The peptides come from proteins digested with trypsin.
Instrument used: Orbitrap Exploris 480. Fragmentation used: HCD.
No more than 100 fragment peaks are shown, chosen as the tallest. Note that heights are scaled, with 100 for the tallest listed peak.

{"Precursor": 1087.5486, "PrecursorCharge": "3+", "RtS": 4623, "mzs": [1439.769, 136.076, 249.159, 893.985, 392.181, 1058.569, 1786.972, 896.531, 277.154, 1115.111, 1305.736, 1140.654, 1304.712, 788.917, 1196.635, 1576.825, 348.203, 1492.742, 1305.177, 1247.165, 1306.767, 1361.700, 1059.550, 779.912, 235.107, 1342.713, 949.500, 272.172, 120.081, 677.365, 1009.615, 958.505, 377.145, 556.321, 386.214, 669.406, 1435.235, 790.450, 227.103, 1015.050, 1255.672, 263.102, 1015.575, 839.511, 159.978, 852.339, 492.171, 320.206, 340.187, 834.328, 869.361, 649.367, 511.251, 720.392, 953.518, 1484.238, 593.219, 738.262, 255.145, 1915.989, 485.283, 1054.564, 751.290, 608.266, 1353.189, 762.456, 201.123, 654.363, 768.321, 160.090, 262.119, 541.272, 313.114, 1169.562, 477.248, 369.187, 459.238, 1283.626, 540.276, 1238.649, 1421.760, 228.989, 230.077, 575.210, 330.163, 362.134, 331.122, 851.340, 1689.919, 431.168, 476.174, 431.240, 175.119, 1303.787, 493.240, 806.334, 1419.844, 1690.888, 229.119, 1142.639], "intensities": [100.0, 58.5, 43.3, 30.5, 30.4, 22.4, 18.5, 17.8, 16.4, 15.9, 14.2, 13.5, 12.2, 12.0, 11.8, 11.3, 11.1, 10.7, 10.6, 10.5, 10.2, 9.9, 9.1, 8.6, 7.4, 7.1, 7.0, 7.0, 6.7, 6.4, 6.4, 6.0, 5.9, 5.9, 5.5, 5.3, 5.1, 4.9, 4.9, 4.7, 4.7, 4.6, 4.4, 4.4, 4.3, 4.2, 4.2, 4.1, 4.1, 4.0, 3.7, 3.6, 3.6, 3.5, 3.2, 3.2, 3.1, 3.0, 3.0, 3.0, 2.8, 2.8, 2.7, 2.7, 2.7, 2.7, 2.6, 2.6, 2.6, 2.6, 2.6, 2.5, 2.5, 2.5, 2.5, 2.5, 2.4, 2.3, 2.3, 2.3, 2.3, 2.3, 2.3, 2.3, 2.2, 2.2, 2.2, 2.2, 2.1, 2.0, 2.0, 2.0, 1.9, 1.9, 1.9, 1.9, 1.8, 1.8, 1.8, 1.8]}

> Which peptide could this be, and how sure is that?
YLDFNDTYLSLEPLHPSDMIGGLLAVNPR
How sure: 99%

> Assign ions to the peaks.
immonium F 120.08
immonium Y 136.08
y1 175.12
internal-LS 201.12
internal-EP 227.10
internal-LD 229.12
internal-ND 230.08
internal-DF-CO 235.11
a2 249.16
y2-NH3 255.15
internal-FN 262.12
internal-DF 263.10
y2 272.17
b2 277.15
internal-NDT-H2O 313.11
internal-SLE 330.16
internal-NDT 331.12
internal-LEP 340.19
internal-PLH 348.20
y3-NH3 369.19
internal-DFN 377.15
y3 386.21
b3 392.18
internal-EPLH 477.25
y4 485.28
internal-DFND 492.17
y5 556.32
y6 669.41
y14^2+ 720.39
b6-NH3 751.29
b6 768.32
y15-H2O^2+ 779.91
y15^2+ 788.92
y8 839.51
b7-NH3 852.34
b7 869.36
y17^2+ 893.99
y9 896.53
y18-H2O^2+ 949.50
y18^2+ 958.51
y10 1009.62
y19^2+ 1015.05
y20^2+ 1058.57
y21^2+ 1115.11
y11 1140.65
y22^2+ 1196.64
y12-NH3 1238.65
y23^2+ 1247.17
y12 1255.67
y13 1342.71
y25^2+ 1361.70
y14-H2O 1421.76
y26^2+ 1435.24
y14 1439.77
y27-NH3^2+ 1484.24
y27^2+ 1492.74
y15 1576.83
y16 1689.92
y17 1786.97
y18 1915.99

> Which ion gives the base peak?
Ion y14 is the peak at m/z 1439.769: the last 14 residues (PSDMIGGLLAVNPR), charge 1+.

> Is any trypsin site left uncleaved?
Zero missed sites.

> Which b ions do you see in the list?
b2, b3, b6 and b7.

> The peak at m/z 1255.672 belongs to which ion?
You are looking at y12 at m/z 1255.672, which corresponds to the last 12 residues (DMIGGLLAVNPR), charge 1+.